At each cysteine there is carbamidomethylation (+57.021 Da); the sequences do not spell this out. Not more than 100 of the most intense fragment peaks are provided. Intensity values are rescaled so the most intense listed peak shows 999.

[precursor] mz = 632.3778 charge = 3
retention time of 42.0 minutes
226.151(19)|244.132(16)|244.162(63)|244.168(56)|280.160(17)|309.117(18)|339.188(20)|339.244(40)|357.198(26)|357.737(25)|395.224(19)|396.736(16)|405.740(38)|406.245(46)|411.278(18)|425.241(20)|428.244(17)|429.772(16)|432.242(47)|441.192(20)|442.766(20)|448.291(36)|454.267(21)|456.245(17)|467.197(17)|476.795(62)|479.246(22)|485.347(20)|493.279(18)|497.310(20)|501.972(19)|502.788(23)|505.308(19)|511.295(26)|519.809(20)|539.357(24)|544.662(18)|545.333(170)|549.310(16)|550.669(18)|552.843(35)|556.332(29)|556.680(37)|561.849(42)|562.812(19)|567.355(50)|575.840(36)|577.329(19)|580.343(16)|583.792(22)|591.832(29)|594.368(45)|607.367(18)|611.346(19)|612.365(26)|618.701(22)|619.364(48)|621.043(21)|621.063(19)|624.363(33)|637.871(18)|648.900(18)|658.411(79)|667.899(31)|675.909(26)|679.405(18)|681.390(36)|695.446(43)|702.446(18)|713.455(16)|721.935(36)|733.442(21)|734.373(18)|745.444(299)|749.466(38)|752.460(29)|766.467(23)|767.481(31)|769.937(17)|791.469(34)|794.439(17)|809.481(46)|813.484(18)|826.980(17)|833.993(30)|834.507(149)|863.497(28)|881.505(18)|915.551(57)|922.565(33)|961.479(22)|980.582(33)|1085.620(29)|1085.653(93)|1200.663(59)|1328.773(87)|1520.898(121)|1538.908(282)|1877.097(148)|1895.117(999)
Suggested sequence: DLKPIKN[+0.9840]GLGISILSTPK, confident, 98%
Modifications: deamidation on N7
Precursor mass error: -1.2 ppm
Matched intensity: 57%
Bond coverage: 13 of 17
Stretches of unproven order: D1-L2, G8-L9, S15-T16, P17-K18
Fragment assignments:
parent: 1895.117
y7: 745.444
y15: 1538.908
y5: 545.333
y15-H2O: 1520.898
y11: 1085.653
y13: 1328.773
y6: 658.411
y12: 1200.663
y9: 915.551
y2: 244.168
b5: 567.355
b12++: 619.364
y4: 432.242
b6: 695.446
b7++: 405.740
b11++: 575.840
b9: 980.582
y16++: 833.993
y12-H2O++: 591.832
b13++: 675.909
a5: 539.357
b4: 454.267
b8-H2O++: 425.241
b7-H2O++: 396.736
y8++: 429.772

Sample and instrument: Sample organism: Caulobacter vibrioides NA1000. Protease for the digest: trypsin. Tandem mass spectra were obtained on timsTOF Pro.